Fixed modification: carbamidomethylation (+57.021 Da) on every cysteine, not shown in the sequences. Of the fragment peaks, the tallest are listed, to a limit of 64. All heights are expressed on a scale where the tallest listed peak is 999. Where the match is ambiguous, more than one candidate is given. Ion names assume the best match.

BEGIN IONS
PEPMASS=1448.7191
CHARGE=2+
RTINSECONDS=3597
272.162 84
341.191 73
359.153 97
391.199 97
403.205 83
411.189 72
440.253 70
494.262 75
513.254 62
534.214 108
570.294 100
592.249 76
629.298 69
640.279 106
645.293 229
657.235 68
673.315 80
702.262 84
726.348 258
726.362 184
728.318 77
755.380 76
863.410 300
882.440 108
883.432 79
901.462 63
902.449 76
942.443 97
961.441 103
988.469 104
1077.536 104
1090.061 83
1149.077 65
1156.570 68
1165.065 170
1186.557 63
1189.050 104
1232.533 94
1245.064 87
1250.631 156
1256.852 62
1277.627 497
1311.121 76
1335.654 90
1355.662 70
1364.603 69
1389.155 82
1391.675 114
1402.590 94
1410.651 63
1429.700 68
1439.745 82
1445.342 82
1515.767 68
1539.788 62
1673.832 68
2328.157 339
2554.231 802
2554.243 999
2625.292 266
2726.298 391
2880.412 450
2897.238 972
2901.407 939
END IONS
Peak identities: 272.162: b3, 411.189: internal PEPS, 440.253: b5, 629.298: y5, 645.293: internal PEPSFS, 726.348: y6, 863.410: y7, 882.440: b9-H2O, 1077.536: y9, 1250.631: b24++, 1277.627: y23++, 2328.157: y21, 2554.231: y23, 2625.292: y24, 2726.298: y25
Leading candidate: GITAPEPSFSPAFGEAFLTLHPTMYSK
Posterior probability: 90%
Other candidates: nothing close
Molecular formula: C135H198N30O39S; Matched intensity: 34%; From protein: Phosphoenolpyruvate carboxykinase (ATP) (pckA, A0A3M7LHN1); Residues: 390-416; Measured neutral mass: 2895.424 Da; Residues whose order the peaks leave open: G1-I2, P7-L18, T19-L20, T23-M24, Y25-K27

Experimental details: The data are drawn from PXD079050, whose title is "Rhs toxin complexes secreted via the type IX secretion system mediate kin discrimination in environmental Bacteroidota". Origin (species): Chryseobacterium nematophagum. The sample: material: culture supernatant (secreted proteins); time: overnight culture; extract: TCA precipitation. Digest: trypsin. Note that the instrument was timsTOF HT.